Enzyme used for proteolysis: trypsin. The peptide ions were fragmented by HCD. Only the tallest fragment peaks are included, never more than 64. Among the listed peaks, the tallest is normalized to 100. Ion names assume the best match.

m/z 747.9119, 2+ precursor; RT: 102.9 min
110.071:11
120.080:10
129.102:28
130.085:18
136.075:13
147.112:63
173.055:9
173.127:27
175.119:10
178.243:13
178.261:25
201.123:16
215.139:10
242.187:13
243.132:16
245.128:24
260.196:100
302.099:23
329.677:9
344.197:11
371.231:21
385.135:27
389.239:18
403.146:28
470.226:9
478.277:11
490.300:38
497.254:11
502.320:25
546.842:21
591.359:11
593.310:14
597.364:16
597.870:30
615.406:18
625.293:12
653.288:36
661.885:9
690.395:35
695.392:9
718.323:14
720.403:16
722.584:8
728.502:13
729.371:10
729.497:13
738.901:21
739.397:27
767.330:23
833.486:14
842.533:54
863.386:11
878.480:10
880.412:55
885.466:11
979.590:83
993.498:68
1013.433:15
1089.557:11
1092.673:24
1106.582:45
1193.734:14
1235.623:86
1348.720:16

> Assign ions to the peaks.
260.196 is y2, 1235.623 is b11, 979.590 is y8, 993.498 is b9, 147.112 is y1, 880.412 is b8, 842.533 is y7, 1106.582 is b10, 490.300 is y8²⁺, 653.288 is b6, 690.395 is y12²⁺, 403.146 is b4, 129.102 is y1-H2O, 385.135 is b4-H2O, 739.397 is p-NH3²⁺, 502.320 is y4, 1092.673 is y9, 767.330 is b7, 302.099 is b3, 546.842 is y9²⁺, 738.901 is p-H2O²⁺, 371.231 is y3-H2O, 130.085 is y1-NH3, 615.406 is y5, 389.239 is y3, 243.132 is internal-LE, 597.364 is y10²⁺, 1348.720 is b12, 1193.734 is y10, 242.187 is y2-H2O, 625.293 is a6, 478.277 is internal-LHNL, 110.071 is imm. H, 1089.557 is b10-NH3, 497.254 is b9²⁺, 863.386 is b8-NH3, 215.139 is internal-TL, 661.885 is y11²⁺, 173.055 is b2

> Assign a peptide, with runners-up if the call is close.
* DGETLHNLLLELK (prob. 0.99)

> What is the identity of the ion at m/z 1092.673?
The peak at m/z 1092.673 is y9: the last 9 residues (LHNLLLELK), charge 1+.

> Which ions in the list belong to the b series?
b2, b3, b4, b6, b7, b8, b9, b10, b11 and b12.

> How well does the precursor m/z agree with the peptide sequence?
The theoretical m/z is 747.9118, which gives an error of +0.2 ppm.

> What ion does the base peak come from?
What appears at m/z 260.196 is y2, namely the last 2 residues (LK), charge 1+.